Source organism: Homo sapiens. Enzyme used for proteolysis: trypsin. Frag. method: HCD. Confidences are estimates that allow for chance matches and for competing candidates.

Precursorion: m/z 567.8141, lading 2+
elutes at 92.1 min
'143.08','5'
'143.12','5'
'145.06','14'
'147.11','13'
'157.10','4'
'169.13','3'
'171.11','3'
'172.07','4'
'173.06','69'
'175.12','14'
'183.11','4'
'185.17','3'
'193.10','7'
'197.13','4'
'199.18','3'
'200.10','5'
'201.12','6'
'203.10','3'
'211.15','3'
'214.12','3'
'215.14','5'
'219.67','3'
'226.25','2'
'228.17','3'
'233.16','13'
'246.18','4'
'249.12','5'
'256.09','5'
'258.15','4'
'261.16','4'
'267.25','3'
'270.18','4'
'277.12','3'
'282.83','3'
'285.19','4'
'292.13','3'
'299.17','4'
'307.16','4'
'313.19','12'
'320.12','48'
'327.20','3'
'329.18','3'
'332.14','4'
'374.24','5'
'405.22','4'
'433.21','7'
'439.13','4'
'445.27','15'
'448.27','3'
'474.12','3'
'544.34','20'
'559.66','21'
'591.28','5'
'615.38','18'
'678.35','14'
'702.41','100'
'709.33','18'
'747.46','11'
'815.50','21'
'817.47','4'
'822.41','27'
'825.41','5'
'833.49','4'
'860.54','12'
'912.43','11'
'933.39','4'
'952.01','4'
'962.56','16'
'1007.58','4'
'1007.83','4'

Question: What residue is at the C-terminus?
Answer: Lysine, symbol K.

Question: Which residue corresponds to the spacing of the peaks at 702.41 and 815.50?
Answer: A difference of 113.09 is observed; it matches leucine or isoleucine (L/I), residue mass 113.08.

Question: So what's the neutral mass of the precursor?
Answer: Neutral mass: 1133.614 Da; formula: (m/z − 1.00728) × 2.

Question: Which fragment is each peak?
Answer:
* 147.11 = y1
* 246.18 = y2
* 374.24 = y3
* 445.27 = y4
* 544.34 = y5
* 615.38 = y6
* 702.41 = y7
* 815.50 = y8
* 962.56 = y9
* 173.06 = b1
* 320.12 = b2
* 433.21 = b3
* 591.28 = b5
* 228.17 = y2-H2O
* 145.06 = a1
* 292.13 = a2
* 405.22 = a3
* 143.12 = internal-AV-CO
* 171.11 = internal-AV
* 183.11 = internal-IS-H2O
* 200.10 = internal-AQ
* 201.12 = internal-IS
* 258.15 = internal-SAV
* 299.17 = internal-VAQ
* 329.18 = internal-SAVA

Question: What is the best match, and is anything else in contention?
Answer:
1) [Carbamyl]-EFISAVAQVK	0.99